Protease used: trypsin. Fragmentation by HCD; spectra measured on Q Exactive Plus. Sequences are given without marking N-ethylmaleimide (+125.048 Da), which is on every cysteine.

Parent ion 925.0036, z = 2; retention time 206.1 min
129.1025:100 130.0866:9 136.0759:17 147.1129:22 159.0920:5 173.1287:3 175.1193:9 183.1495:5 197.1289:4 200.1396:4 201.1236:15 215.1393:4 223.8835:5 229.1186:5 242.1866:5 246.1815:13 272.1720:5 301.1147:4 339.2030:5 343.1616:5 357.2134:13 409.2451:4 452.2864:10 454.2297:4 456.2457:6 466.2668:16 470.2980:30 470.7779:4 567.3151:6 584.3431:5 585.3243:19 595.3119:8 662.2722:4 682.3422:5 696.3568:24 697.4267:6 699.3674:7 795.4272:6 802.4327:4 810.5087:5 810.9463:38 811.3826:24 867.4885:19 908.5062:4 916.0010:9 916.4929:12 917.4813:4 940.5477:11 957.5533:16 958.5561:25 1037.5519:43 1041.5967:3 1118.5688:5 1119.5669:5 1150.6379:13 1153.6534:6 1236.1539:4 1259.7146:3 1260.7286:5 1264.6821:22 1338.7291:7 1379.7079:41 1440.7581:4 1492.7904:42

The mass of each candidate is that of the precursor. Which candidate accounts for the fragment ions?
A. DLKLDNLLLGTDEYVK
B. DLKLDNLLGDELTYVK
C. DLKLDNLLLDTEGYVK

Option C: DLKLDNLLLDTEGYVK.

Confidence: 0.99
Peak assignments: 147.11 -> y(1); 246.18 -> y(2); 409.25 -> y(3); 466.27 -> y(4); 595.31 -> y(5); 696.36 -> y(6); 811.38 -> y(7); 1037.55 -> y(9); 1150.64 -> y(10); 1264.68 -> y(11); 1379.71 -> y(12); 1492.79 -> y(13); 810.95 -> y(14)++; 867.49 -> y(15)++; 229.12 -> b(2); 357.21 -> b(3); 470.30 -> b(4); 585.32 -> b(5); 699.37 -> b(6); 1153.65 -> b(10); 1440.76 -> b(13); 129.10 -> y(1)-H2O; 130.09 -> y(1)-NH3; 802.43 -> y(14)-NH3++; 339.20 -> b(3)-H2O; 452.29 -> b(4)-H2O; 567.32 -> b(5)-H2O; 682.34 -> b(6)-NH3; 795.43 -> b(7)-NH3; 908.51 -> b(8)-NH3; 201.12 -> a(2); 916.00 -> parent-H2O++; 916.49 -> parent-NH3++; 242.19 -> int LK; 343.16 -> int LDN; 456.25 -> int LDNL; 136.08 -> immonium Y